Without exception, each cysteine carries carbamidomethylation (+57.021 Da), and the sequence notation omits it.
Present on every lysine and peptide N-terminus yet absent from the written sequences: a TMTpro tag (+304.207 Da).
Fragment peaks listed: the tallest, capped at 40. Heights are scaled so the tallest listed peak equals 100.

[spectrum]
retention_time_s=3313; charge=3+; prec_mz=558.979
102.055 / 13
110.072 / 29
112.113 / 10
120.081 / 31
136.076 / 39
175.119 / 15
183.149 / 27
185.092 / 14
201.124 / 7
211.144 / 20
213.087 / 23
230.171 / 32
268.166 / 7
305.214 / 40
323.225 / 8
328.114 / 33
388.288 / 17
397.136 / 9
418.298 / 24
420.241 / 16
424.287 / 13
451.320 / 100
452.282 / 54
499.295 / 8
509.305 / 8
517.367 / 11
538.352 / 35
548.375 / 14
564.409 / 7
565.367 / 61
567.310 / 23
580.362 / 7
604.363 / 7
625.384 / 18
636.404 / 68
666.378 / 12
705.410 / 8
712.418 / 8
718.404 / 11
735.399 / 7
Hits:
1) FLAPDDSSSK (99%)
Modifications: only the fixed ones
Molecular formula: C62[13C]14H121N13[15N]4O24
Calculated monoisotopic mass: 1673.9121 Da
Bond coverage: 7 of 9
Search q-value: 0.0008
Measured neutral mass: 1673.915 Da
Labelled peaks: F immonium = 120.08, internal-PD-CO = 185.09, internal-PD = 213.09, whole tag = 305.21, internal-PDD = 328.11, a1 = 424.29, y1 = 451.32, b1 = 452.28, y2 = 538.35, b2 = 565.37, y3 = 625.38, b3 = 636.40, y4 = 712.42

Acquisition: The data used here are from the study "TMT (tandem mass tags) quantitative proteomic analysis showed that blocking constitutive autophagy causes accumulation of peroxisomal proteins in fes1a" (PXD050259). Organism(s): Arabidopsis thaliana. Sample conditions: material: seedlings; medium: MS solid medium. Peptides were produced with trypsin as the protease. Acquisition details: instrument Q Exactive HF, fragmentation HCD.